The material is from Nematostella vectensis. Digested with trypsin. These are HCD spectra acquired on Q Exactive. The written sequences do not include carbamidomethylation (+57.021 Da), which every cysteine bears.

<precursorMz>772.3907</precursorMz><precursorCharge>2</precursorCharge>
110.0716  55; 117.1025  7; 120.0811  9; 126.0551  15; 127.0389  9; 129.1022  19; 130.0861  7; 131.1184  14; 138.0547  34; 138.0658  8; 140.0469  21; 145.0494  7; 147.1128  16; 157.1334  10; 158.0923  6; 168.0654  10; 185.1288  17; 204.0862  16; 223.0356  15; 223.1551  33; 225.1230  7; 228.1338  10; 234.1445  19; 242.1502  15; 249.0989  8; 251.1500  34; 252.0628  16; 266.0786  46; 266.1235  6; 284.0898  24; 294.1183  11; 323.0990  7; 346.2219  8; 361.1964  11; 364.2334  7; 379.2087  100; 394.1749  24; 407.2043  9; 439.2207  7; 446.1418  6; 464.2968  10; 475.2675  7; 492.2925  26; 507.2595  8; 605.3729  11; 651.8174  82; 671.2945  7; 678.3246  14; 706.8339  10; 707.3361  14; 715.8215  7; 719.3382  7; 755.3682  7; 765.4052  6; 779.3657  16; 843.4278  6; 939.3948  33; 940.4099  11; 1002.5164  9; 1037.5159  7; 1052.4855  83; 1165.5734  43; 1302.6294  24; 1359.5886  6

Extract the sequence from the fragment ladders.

The 2+ precursor at m/z 772.3907 corresponds to a neutral mass of 1542.767 Da.

Reading from the C-terminal end, the y series starts at water plus a proton (19.018):
y1 147.1128: +128.0950 = K
y2 234.1445: +87.0317 = S
y3 394.1749: +160.0304 = C(+57.02)
y4 507.2595: +113.0846 = L/I
y6 678.3246: +171.0651 = a gap that could be G + N
y7 779.3657: +101.0411 = T
y8 939.3948: +160.0291 = C(+57.02)
y9 1052.4855: +113.0907 = L/I
y10 1165.5734: +113.0879 = L/I
y11 1302.6294: +137.0560 = H
What is left from the last y ion to MH+: 241.14 = a gap that could be L/I + Q

Reading the b ions from the N-terminus, with a proton (1.007) as the start:
b2 242.1502: +241.1429 = a gap that could be L/I + Q
b3 379.2087: +137.0585 = H
b4 492.2925: +113.0838 = L/I
b5 605.3729: +113.0804 = L/I
b6 765.4052: +160.0323 = C(+57.02)
b? 1037.5159: +272.1107 = a gap that this step does not resolve

From these steps alone: [241.1429 Da]HLLCT[171.0651 Da]LCSK. Mass does not tell L from I, so L stands for either.

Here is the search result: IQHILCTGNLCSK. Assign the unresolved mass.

The gap of 241.1429 is IQ, calculated 241.143.
The gap of 171.0651 is GN, calculated 171.064.
Whole peptide: calculated 1542.765 Da, measured 1542.767.

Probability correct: 0.99
Interpreted peaks: y1 at 147.1128; y2 at 234.1445; y3 at 394.1749; y4 at 507.2595; y6 at 678.3246; y7 at 779.3657; y8 at 939.3948; y9 at 1052.4855; y10 at 1165.5734; y11 at 1302.6294; y11^2 at 651.8174; b2 at 242.1502; b3 at 379.2087; b4 at 492.2925; b5 at 605.3729; b6 at 765.4052; b9 at 1037.5159; y1-18 at 129.1022; y1-17 at 130.0861; y12-17^2 at 707.3361; b2-17 at 225.1230; b3-18 at 361.1964; b4-17 at 475.2675; a4 at 464.2968; internal HI-28 at 223.1551; internal NL at 228.1338; internal HI at 251.1500; internal QH at 266.1235; internal HIL at 364.2334; Imm-H at 110.0716